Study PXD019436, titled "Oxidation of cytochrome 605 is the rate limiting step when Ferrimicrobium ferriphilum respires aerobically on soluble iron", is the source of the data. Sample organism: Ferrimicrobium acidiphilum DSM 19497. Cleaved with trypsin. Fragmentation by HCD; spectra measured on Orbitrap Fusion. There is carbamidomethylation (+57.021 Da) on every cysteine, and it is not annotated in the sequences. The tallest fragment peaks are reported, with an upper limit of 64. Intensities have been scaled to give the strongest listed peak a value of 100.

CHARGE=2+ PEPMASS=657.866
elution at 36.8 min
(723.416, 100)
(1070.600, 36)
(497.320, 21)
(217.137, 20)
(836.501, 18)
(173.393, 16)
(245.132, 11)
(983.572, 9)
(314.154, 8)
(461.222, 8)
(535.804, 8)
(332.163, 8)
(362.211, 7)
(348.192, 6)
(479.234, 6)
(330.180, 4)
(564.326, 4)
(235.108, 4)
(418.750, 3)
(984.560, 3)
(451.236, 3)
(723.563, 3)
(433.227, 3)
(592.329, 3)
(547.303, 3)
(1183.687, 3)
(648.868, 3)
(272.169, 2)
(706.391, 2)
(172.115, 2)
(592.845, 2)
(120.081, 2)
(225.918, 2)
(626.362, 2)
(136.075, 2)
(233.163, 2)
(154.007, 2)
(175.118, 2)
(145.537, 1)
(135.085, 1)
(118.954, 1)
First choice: MLSFLPEPKPR (confidence 0.99)
Modifications: none
Calculated monoisotopic mass: 1313.7166 Da
Bonds covered: 9 of 10
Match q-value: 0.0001
Source protein: NAD-specific glutamate dehydrogenase (gdhB, A0A0D8FYP6)
Position in protein: 757-767
Measured neutral mass: 1313.717 Da
Residues the ladder does not order: P8-K9
Peak labels:
- 723.42: y(6)
- 1070.60: y(9)
- 497.32: y(4)
- 217.14: a(2)
- 836.50: y(7)
- 245.13: b(2)
- 983.57: y(8)
- 314.15: b(3)-H2O
- 461.22: b(4)-H2O
- 535.80: y(9)++
- 332.16: b(3)
- 362.21: y(6)++
- 348.19: LSF internal
- 479.23: b(4)
- 330.18: LSF-H2O internal
- 235.11: SF internal
- 418.75: y(7)++
- 451.24: a(4)
- 1183.69: y(10)
- 648.87: precursor-H2O++
- 272.17: y(2)
- 706.39: y(6)-NH3
- 120.08: imm. F
- 626.36: y(5)
- 175.12: y(1)